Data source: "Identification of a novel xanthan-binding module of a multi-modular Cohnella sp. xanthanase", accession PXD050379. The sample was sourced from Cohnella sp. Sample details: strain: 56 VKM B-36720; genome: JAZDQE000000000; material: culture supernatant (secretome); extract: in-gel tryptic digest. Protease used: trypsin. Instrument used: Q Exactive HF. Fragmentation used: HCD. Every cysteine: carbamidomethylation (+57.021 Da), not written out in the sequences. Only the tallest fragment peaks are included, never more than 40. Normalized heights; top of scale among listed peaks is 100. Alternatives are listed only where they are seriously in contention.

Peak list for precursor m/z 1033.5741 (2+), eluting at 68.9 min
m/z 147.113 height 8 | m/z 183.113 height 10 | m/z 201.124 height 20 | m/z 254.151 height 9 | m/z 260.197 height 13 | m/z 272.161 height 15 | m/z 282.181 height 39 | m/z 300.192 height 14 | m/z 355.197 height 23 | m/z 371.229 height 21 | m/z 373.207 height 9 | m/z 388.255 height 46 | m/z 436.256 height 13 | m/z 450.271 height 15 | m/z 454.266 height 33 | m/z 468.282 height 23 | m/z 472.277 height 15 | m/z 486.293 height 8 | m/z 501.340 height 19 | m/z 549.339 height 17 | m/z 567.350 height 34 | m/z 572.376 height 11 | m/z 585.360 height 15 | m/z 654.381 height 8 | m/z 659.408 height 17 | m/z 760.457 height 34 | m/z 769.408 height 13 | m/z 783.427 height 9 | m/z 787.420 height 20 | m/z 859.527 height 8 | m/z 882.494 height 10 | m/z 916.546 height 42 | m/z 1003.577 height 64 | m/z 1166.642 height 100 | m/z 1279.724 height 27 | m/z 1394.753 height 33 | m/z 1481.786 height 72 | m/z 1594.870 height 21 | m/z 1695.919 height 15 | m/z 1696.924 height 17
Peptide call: VTVATLSDIYSGVTSAIGALK
Est. probability: 99%
Elemental formula: C92H156N22O31; Monoisotopic mass: 2065.1307 Da; Mass error: +1.4 ppm; Explained intensity: 89%; Backbone bonds with an ion: 18 of 20; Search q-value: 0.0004; From protein: Citrate synthase (citZ, A0ABT6TCM1); Protein positions: 193-213; Neutral mass: 2065.134 Da; Order taken from the database: V1-T2, G18-A19
Identified fragments: y1 +K 147.113, y2 +L 260.197, y4 +GA 388.255, y5 +I 501.340, y6 +A 572.376, y7 +S 659.408, y8 +T 760.457, y9 +V 859.527, y10 +G 916.546, y11 +S 1003.577, y12 +Y 1166.642, y13 +I 1279.724, y14 +D 1394.753, y15 +S 1481.786, y16 +L 1594.870, y17 +T 1695.919, b2 +VT 201.124, b3 +V 300.192, b4 +A 371.229, b5 +T 472.277, b6 +L 585.360, b8 +SD 787.420, b2-H2O 183.113, b3-H2O 282.181, b5-H2O 454.266, b6-H2O 567.350, b7-H2O 654.381, b8-H2O 769.408, b9-H2O 882.494, internal-TVA-H2O 254.151, internal-TVA 272.161, internal-TVAT 373.207, y17 isotope 1696.924